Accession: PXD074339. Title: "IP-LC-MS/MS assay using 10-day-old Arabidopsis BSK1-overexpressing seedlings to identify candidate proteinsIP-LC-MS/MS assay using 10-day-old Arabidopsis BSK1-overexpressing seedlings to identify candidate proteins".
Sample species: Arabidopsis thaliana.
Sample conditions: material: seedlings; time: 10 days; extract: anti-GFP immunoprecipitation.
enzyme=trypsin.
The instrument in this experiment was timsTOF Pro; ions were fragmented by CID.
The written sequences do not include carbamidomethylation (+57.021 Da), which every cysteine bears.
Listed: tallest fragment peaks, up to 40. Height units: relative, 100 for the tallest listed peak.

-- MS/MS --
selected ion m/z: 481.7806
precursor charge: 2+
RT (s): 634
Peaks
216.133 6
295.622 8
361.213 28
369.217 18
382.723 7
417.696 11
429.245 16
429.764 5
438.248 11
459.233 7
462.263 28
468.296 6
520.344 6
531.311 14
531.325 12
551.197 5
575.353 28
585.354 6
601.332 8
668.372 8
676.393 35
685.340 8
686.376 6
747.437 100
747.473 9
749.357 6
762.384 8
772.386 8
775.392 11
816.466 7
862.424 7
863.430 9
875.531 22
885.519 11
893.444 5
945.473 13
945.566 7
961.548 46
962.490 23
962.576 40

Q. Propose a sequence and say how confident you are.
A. SKATLTVDK
Confidence in the match: 99%
Competing matches: none

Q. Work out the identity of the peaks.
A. 216.133 -> b2, 361.213 -> y3, 462.263 -> y4, 575.353 -> y5, 676.393 -> y6, 747.437 -> y7, 816.466 -> b8, 875.531 -> y8

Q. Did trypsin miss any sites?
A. Missed cleavage count: 1; located after K2.

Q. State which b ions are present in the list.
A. b2 and b8.

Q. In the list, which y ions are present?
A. y3, y4, y5, y6, y7 and y8.